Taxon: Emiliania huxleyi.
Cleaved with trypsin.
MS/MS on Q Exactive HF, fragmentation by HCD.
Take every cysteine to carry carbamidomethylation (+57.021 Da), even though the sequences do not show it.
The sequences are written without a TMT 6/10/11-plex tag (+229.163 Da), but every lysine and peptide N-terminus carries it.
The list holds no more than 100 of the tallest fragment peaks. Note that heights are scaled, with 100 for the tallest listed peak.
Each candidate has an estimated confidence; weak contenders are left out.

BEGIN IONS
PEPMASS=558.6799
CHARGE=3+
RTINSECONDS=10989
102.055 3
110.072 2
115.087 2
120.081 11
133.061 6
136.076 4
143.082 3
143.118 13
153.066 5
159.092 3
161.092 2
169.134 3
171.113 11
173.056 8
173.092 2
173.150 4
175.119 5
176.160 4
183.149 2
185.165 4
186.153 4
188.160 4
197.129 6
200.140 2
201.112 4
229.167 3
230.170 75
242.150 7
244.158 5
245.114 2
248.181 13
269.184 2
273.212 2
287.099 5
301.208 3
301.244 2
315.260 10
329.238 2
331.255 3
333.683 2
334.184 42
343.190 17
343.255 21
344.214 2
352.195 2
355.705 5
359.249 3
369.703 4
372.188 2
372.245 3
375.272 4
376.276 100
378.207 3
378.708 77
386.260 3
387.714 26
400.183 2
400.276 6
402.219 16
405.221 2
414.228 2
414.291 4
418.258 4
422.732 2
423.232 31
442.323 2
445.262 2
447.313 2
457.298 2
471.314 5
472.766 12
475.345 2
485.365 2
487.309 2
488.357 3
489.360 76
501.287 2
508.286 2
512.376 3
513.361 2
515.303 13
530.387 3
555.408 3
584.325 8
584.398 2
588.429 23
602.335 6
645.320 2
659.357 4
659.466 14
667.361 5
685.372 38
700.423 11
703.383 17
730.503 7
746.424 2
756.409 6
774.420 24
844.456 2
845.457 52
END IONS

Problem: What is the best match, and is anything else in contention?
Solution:
1) GDISTAAVAAVLK (0.99)

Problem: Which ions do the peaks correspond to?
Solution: y_1 at 376.276, y_2 at 489.360, y_3 at 588.429, y_4 at 659.466, y_5 at 730.503, b_2 at 402.219, b_3 at 515.303, b_4 at 602.335, b_5 at 703.383, b_6 at 774.420, b_7 at 845.457, y_1-NH3 at 359.249, b_4-H2O at 584.325, b_5-H2O at 685.372, b_6-H2O at 756.409, a_3 at 487.309, a_6 at 746.424, internal AA-CO at 115.087, internal AA at 143.082, internal AV-CO at 143.118, internal AV at 171.113, internal TA at 173.092, internal AAV at 242.150, cleaved tag at 230.170

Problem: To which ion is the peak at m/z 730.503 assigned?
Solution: The signal at m/z 730.503 is annotated y_5: the last 5 residues (AAVLK), charge 1+.

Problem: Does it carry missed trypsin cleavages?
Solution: No, none.

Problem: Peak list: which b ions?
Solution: b2, b3, b4, b5, b6 and b7.

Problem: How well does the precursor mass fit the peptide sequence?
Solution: theoretical_mz=558.6782; error=+3.0 ppm.